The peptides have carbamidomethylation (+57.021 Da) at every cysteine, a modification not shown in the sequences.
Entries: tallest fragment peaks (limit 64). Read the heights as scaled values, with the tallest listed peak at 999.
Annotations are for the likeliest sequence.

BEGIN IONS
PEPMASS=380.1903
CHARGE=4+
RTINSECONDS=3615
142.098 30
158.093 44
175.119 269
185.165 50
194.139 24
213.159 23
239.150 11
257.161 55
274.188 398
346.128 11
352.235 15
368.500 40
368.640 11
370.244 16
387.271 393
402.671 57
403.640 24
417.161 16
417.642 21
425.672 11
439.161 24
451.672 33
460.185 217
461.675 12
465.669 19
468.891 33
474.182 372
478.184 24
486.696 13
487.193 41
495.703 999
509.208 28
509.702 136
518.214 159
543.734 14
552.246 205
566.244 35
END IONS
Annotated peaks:
175.119  y1 +R
274.188  y2 +V
387.271  y3 +L
194.139  y3(2+)
158.093  y1-17
257.161  y2-17
370.244  y3-17
Ranked matches:
1) LGEYGFQNAILVR, carrying a calcium ion in place of two protons (+37.947 Da) at an undetermined site (confidence 0.20)
2) LGEYGFQNALIVR and a calcium ion in place of two protons (+37.947 Da), position not fixed by the fragments (confidence 0.20)

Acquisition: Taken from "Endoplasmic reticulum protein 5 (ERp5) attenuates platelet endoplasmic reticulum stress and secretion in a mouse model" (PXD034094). Source species: Mus musculus. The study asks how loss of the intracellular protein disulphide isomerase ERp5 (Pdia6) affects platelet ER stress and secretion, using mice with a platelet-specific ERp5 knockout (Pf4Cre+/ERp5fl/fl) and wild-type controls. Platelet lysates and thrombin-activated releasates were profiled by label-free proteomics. Washed mouse platelets stimulated with thrombin (0.5 U/ml, 5 min); releasate and pellet lysed in SDC, reduced, alkylated, trypsin-digested, StageTip cleanup; nanoLC C18 50 cm, 70 min gradient, Orbitrap DDA top-20 HCD. Sample conditions: genotype: wild type; material: platelet releasate; treatment: thrombin 0.5 U/ml; time: 5 min; sex: male. Protease used: trypsin. Run on Q Exactive HF, fragmented with HCD.